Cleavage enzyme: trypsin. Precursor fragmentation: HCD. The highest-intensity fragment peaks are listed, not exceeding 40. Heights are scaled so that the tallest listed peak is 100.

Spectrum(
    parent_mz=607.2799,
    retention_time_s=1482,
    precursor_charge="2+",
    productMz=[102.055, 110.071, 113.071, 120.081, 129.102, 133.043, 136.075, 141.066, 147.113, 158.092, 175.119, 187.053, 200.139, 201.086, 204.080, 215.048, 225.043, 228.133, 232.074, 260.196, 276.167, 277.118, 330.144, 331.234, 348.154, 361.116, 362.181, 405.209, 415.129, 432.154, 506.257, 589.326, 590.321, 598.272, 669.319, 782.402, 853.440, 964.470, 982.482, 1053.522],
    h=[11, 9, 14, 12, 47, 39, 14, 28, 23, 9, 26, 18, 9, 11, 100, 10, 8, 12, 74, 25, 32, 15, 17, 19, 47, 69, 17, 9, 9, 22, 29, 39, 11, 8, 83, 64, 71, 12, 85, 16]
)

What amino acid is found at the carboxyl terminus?
Arginine (R).

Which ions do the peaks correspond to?
175.119 is y1 +R | 276.167 is y2 +T | 405.209 is y3 +E | 506.257 is y4 +T | 669.319 is y5 +Y | 782.402 is y6 +L | 853.440 is y7 +A | 982.482 is y8 +E | 1053.522 is y9 +A | 232.074 is b2 +C(cam)A | 361.116 is b3 +E | 432.154 is b4 +A | 158.092 is y1-NH3 | 964.470 is y8-H2O | 133.043 is a1 | 204.080 is a2 | 598.272 is precursor-H2O^2 | 201.086 is int(AE) | 102.055 is E immonium | 136.075 is Y immonium

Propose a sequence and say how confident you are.
  C(cam)AEALYTETR [99%]